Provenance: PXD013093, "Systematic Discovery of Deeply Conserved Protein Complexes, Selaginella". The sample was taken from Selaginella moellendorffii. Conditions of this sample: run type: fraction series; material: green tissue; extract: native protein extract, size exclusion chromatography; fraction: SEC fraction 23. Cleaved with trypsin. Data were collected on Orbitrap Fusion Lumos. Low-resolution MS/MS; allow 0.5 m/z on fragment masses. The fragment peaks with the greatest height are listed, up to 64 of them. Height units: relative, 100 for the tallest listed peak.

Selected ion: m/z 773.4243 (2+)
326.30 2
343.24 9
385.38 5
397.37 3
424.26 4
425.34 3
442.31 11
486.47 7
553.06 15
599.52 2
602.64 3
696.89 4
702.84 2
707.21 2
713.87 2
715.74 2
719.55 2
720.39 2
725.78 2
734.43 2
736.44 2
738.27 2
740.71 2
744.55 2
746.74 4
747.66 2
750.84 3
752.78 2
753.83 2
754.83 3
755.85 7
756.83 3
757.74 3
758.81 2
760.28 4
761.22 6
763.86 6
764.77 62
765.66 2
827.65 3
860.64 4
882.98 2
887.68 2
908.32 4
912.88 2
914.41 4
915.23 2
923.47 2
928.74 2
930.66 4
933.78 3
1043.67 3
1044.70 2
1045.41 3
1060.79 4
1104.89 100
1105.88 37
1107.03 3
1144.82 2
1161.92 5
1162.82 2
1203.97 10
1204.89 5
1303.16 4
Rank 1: QDVVPFNFLTPLR
Confidence: 0.99
Alternative assignments: -
Modified residues: none
Matched intensity: 72%
Assigned peaks:
326.30 2 b3-NH3
343.24 9 b3
385.38 5 y3
397.37 3 ?
424.26 4 ?
425.34 3 ?
442.31 11 b4
486.47 7 y4
553.06 15 y9²⁺
599.52 2 y5
602.64 3 y10²⁺
696.89 4 ?
702.84 2 ?
707.21 2 ?
713.87 2 ?
715.74 2 ?
719.55 2 ?
720.39 2 ?
725.78 2 ?
734.43 2 ?
736.44 2 ?
738.27 2 ?
740.71 2 ?
744.55 2 ?
746.74 4 y6
747.66 2 y6 M+1
750.84 3 ?
752.78 2 ?
753.83 2 ?
754.83 3 ?
755.85 7 ?
756.83 3 ?
757.74 3 ?
758.81 2 ?
760.28 4 ?
761.22 6 ?
763.86 6 ?
764.77 62 p-H2O²⁺
765.66 2 ?
827.65 3 ?
860.64 4 y7
882.98 2 ?
887.68 2 ?
908.32 4 ?
912.88 2 ?
914.41 4 ?
915.23 2 ?
923.47 2 ?
928.74 2 ?
930.66 4 b8-NH3
933.78 3 ?
1043.67 3 b9-NH3
1044.70 2 b9-NH3 M+1
1045.41 3 ?
1060.79 4 b9
1104.89 100 y9
1105.88 37 y9 M+1
1107.03 3 ?
1144.82 2 b10-NH3
1161.92 5 b10
1162.82 2 b10 M+1
1203.97 10 y10
1204.89 5 y10 M+1
1303.16 4 ?